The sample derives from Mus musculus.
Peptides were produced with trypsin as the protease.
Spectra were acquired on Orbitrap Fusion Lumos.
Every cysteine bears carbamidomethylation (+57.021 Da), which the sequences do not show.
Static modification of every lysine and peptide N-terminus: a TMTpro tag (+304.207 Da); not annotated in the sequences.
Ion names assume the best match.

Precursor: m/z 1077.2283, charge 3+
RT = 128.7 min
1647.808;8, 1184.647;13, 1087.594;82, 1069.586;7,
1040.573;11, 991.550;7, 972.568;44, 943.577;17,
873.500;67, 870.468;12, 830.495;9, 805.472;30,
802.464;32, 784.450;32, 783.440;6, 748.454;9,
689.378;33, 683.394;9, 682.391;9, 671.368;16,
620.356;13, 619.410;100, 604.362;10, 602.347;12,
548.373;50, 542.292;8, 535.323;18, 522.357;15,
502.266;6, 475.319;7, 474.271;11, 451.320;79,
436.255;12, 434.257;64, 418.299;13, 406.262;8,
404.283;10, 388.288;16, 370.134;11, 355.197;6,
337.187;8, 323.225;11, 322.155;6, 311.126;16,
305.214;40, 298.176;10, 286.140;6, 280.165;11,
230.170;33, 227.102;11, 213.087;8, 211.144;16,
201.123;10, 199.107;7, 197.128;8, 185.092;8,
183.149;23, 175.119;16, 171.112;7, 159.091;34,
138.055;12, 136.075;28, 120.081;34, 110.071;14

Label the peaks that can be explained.
y3	619.410
b8	1087.594
y1	451.320
b6	873.500
b1	434.257
b7	972.568
tag ion	305.214
immonium W	159.091
immonium F	120.081
b4	689.378
b5	802.464
b5-18	784.450
y5	805.472
immonium Y	136.075
internal PL-28	183.149
internal PL	211.144
b4-18	671.368
y2	522.357
b9	1184.647
b3	602.347
internal EP	227.102
internal PLS-18	280.165
internal PLS	298.176
internal SI	201.123
y4	748.454
a1	406.262
internal DP	213.087
internal DP-28	185.092
y6	991.550
internal AV	171.112
internal EP-28	199.107
b8-18	1069.586
internal PLSGF	502.266
internal AVD	286.140
internal PLSG	355.197

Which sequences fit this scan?
EPASIAVDPLSGFVYWSDWGEPAK
Reliability: 99%
Alternatives: none found

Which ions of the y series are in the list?
y1, y2, y3, y4, y5 and y6.

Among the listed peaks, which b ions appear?
b1, b3, b4, b5, b6, b7, b8 and b9.

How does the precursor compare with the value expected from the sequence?
Error +0.1 ppm vs. calculated m/z 1077.2282.